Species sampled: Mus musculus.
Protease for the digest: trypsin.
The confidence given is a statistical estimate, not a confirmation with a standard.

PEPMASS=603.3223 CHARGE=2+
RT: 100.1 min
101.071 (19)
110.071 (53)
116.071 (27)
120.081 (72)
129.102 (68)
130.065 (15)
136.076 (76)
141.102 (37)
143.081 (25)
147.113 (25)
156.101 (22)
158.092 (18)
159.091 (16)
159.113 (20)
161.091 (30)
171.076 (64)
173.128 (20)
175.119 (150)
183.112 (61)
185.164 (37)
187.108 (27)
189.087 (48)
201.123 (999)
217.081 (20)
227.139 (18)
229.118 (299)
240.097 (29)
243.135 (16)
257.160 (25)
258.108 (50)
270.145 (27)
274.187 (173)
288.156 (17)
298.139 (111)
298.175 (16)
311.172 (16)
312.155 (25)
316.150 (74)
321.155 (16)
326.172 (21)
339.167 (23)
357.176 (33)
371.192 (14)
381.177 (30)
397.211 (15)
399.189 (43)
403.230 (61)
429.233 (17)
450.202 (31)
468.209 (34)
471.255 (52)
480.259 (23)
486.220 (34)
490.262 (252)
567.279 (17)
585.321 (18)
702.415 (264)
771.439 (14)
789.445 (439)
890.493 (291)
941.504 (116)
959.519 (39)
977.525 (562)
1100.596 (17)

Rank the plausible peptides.
DLSTSVLSEVR [99%]

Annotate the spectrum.
m/z 158.092: y1-NH3
m/z 159.113: internal SV-CO
m/z 161.091: internal ST-CO
m/z 171.076: internal ST-H2O
m/z 175.119: y1
m/z 187.108: internal SV
m/z 189.087: internal ST
m/z 201.123: a2
m/z 217.081: internal SE
m/z 229.118: b2
m/z 257.160: y2-NH3
m/z 274.187: y2
m/z 288.156: a3
m/z 298.139: b3-H2O
m/z 316.150: b3
m/z 399.189: b4-H2O
m/z 403.230: y3
m/z 429.233: internal VLSE
m/z 480.259: y9-H2O++
m/z 486.220: b5-H2O
m/z 490.262: y4
m/z 702.415: y6
m/z 771.439: y7-H2O
m/z 789.445: y7
m/z 890.493: y8
m/z 959.519: y9-H2O
m/z 977.525: y9

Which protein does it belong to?
Immunity-related GTPase family M protein 1 (Irgm1, Q60766), residues 195 to 205 (other genes whose proteins hold it: 1).

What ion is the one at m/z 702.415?
For m/z 702.415, the assignment is y6: the last 6 residues (VLSEVR), charge 1+.

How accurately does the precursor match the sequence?
Theoretical m/z = 603.3222, thus error = +0.1 ppm.

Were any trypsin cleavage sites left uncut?
None present.